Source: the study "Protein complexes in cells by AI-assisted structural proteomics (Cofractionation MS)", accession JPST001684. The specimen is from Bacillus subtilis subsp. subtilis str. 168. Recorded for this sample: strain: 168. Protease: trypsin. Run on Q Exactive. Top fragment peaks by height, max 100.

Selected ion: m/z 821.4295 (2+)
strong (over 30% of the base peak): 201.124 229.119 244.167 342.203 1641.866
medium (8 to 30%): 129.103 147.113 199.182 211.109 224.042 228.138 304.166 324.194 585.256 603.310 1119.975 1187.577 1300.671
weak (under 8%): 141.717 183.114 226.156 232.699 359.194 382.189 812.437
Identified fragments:
m/z 147.113: y1 +K
m/z 244.167: y2 +P
m/z 359.194: y3 +D
m/z 1187.577: y10
m/z 1300.671: y11 +L
m/z 229.119: b2 +EV
m/z 342.203: b3 +I
m/z 129.103: y1-H2O
m/z 226.156: y2-H2O
m/z 211.109: b2-H2O
m/z 324.194: b3-H2O
m/z 201.124: a2
m/z 1641.866: p
Sequences that fit:
#1 EVILNENNILMDPK: very high, 99%
Modified residues: none
Molecular formula: C71H120N18O24S
Theoretical neutral mass: 1640.8444 Da
Explained intensity: 77%
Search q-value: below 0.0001
Observed mass: 1640.844 Da
Order taken from the database: E1-V2, N5-M11